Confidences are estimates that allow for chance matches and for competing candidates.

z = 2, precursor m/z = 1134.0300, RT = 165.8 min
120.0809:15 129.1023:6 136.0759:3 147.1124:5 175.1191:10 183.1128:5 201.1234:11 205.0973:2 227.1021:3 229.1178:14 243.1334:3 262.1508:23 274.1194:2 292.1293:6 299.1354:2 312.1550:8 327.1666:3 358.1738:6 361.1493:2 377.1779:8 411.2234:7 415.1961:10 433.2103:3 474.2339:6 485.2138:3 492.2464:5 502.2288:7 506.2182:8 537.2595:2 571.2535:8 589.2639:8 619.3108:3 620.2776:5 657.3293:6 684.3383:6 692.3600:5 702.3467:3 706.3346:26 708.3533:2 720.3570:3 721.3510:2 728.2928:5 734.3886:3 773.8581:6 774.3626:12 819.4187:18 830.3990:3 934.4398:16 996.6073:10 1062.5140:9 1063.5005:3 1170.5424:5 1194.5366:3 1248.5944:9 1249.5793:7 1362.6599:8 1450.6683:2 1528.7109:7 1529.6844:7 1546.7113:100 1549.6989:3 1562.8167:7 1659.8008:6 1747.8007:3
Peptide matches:
- EVFGSSLPSNWQDISLEDSR at M+1 (confidence 90%)
PTMs: none
Chemical formula: C98H148N26O36
Intensity explained: 72%
Bond coverage: 14 of 19
Source protein: Large ribosomal subunit protein mL50 (MRPL50, Q8N5N7)
Order not shown by the fragments: E1-V2, F3-G4, P8-N10
Fragment assignments: F immonium at 120.0809 | y1 at 175.1191 | a2 at 201.1234 | internal-FG at 205.0973 | b2 at 229.1178 | internal-LE at 243.1334 | y2 at 262.1508 | internal-FGS-H2O at 274.1194 | internal-FGS at 292.1293 | internal-PSN at 299.1354 | b3-H2O at 358.1738 | y3 at 377.1779 | b4-H2O at 415.1961 | b4 at 433.2103 | internal-PSNW at 485.2138 | b5-H2O at 502.2288 | y4 at 506.2182 | b6-H2O at 589.2639 | y5 at 619.3108 | a7 at 692.3600 | b7-H2O at 702.3467 | y6 at 706.3346 | b7 at 720.3570 | y13^2+ at 773.8581 | y13^2+ iso1 at 774.3626 | y7 at 819.4187 | y14^2+ at 830.3990 | y8 at 934.4398 | y9 at 1062.5140 | y10 at 1248.5944 | y13-H2O at 1528.7109 | y13-NH3 at 1529.6844 | y13 at 1546.7113 | y14 at 1659.8008

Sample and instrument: This one is from Homo sapiens. Conditions of this sample: run type: fraction series; strain: HEK293; material: cells; dose: 250 µg peptide; fraction: 01. The peptides result from digestion with trypsin. Fragmentation | HCD.